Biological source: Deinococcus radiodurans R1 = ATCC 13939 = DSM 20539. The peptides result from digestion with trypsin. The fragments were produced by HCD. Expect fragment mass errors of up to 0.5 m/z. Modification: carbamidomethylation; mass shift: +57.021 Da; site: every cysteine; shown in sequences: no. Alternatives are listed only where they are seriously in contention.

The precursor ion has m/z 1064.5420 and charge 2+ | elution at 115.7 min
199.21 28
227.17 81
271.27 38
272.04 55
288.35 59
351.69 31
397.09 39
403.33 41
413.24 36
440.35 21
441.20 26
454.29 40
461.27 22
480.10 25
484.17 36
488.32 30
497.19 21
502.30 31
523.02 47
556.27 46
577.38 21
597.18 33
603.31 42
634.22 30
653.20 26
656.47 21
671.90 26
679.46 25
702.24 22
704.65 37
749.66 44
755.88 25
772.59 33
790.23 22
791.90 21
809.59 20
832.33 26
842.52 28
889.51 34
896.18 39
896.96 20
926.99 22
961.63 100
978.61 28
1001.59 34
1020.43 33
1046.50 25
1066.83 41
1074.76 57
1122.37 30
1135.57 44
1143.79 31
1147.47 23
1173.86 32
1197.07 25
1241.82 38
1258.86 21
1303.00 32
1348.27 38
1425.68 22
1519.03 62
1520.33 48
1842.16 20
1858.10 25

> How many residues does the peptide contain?
The peptide has 19 residues.

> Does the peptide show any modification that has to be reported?
No, none to report.

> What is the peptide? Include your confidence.
AQAPEITDEVLEQTLSDLR
Est. probability: 99%

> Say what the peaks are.
271.27 -> b3+, 288.35 -> y2+, 403.33 -> y3+, 497.19 -> b5+, 603.31 -> y5+, 704.65 -> y6+, 809.59 -> b8-NH3+, 961.63 -> y8+, 1074.76 -> y9+, 1173.86 -> y10+, 1303.00 -> y11+, 1519.03 -> y13+, 1858.10 -> y16+

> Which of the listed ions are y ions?
y2, y3, y5, y6, y8, y9, y10, y11, y13 and y16.